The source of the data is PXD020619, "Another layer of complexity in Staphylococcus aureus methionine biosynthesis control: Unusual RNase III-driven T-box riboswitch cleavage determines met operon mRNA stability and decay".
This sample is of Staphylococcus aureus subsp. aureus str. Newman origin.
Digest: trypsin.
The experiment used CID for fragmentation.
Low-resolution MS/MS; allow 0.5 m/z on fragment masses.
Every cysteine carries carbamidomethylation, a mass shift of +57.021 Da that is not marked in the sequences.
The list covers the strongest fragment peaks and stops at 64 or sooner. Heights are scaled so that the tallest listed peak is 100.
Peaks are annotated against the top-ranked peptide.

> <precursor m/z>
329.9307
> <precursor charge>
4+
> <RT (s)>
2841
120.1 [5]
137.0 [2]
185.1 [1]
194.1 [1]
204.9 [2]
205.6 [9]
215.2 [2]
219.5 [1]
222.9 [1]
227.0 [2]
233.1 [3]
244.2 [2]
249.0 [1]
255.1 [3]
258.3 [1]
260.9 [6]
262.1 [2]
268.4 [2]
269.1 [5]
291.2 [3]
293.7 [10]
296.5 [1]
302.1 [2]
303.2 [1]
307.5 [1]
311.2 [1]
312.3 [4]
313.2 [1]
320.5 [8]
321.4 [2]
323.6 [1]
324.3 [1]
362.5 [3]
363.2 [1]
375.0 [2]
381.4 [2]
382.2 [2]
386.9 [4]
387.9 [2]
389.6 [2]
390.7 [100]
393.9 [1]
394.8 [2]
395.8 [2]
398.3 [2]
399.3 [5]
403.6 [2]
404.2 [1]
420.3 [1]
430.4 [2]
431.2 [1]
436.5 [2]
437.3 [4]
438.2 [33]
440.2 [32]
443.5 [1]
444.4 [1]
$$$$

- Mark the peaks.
  m/z 399.3: y3 +LMK[+8.0142]
m/z 390.7: y6^2+ +DEH
m/z 440.2: y7^2+ +V
m/z 291.2: b3 +K[+8.0142]GP
m/z 438.2: b4 +F
m/z 120.1: imm(F)

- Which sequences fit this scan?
  K[+8.0142]GPFVDEHLMK[+8.0142] (99%)

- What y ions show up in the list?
  y3, y6 and y7.

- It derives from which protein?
  Small ribosomal subunit protein uS19 (rpsS, A6QJ88), residues 7 to 17.

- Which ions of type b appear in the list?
  b3 and b4.